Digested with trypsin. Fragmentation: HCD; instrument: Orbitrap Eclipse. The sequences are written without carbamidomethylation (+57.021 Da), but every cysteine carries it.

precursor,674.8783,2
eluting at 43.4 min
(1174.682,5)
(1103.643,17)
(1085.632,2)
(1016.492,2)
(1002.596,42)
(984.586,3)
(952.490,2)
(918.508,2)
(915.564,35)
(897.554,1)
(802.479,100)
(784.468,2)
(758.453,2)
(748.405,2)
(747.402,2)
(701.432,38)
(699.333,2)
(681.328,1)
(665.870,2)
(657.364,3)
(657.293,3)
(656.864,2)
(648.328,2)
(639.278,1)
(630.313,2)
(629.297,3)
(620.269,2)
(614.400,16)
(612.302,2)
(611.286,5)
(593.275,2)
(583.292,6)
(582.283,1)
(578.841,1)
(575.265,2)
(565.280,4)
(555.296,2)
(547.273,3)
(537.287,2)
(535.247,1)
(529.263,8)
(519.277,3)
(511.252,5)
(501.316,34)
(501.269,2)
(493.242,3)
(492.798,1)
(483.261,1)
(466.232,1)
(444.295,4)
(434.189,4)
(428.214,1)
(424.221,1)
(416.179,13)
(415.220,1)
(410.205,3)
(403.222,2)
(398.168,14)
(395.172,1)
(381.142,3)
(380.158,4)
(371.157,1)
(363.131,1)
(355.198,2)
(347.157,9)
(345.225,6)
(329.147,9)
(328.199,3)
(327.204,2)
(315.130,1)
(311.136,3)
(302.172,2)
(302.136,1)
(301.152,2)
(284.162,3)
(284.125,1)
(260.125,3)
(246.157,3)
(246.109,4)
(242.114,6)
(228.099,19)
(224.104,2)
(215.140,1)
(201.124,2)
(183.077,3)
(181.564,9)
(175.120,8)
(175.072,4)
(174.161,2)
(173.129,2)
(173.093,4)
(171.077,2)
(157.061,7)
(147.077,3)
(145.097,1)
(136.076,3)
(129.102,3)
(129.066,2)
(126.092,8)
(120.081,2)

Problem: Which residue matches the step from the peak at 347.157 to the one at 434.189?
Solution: A gap of 87.032 fits serine (S), residue mass 87.032.

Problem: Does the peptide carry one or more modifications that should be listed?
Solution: Yes. What should be reported: acetylation on K12.

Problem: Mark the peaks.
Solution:
175.12,y1 +R
345.23,y2 +K[+42.0106]
444.30,y3 +V
501.32,y4 +G
614.40,y5 +L
701.43,y6 +S
802.48,y7 +T
915.56,y8 +I
1002.60,y9 +S
1103.64,y10 +T
1174.68,y11 +A
175.07,b2 +SS
246.11,b3 +A
347.16,b4 +T
434.19,b5 +S
547.27,b6 +I
328.20,y2-17
784.47,y7-18
897.55,y8-18
984.59,y9-18
492.80,y9-18(2+)
1085.63,y10-18
578.84,y11-18(2+)
157.06,b2-18
228.10,b3-18
329.15,b4-18
416.18,b5-18
529.26,b6-18
630.31,b7-18
147.08,a2
519.28,a6
665.87,precursor-18(2+)
145.10,AT-28 internal
173.09,AT internal
173.13,SI-28 internal
201.12,SI internal
215.14,IT internal
242.11,SAT-18 internal
260.13,SAT internal
284.16,TSI-18 internal
302.17,TSI internal
327.20,GVK[+42.0106] internal
403.22,TSIT internal
126.09,Imm-K(ac)-17

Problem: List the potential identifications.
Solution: SSATSITSLGVK[+42.0106]R [confident]

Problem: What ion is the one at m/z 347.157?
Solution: m/z 347.157, ion b4, the first 4 residues (SSAT), charge 1+.

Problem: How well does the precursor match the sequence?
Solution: The mass error is +4.6 ppm, as the calculated m/z is 674.8752.

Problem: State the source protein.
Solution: Inositol phosphorylceramide synthase catalytic subunit AUR1 (AUR1, P36107), residues 388 to 400.

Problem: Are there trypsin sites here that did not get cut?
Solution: No missed cleavages.